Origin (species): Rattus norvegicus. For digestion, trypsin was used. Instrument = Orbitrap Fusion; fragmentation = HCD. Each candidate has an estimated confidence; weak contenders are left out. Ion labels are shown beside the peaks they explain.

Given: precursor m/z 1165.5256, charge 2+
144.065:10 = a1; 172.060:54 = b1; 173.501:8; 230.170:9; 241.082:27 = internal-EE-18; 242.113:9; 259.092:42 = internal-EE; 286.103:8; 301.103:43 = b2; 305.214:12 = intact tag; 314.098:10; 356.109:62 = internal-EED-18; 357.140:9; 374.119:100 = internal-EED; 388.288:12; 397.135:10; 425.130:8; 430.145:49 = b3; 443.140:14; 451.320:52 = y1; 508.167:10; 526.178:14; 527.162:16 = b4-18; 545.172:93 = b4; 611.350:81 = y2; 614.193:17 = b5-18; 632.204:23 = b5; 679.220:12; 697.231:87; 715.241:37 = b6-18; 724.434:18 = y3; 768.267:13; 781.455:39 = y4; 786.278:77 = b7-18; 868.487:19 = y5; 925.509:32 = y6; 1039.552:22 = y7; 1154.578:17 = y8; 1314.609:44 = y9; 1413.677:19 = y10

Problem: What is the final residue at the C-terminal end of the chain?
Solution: Residue: lysine (K).

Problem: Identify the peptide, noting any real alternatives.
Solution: [Acetyl]-EEEDSTALVC[Carbamidomethyl]DNGSGLC[Carbamidomethyl]K[TMTpro] - 0.99

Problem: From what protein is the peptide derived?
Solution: Actin, aortic smooth muscle (Acta2, P62738), residues 3 to 20 (not unique: other genes encoding it, 2).

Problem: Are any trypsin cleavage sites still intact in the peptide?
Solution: No site was missed.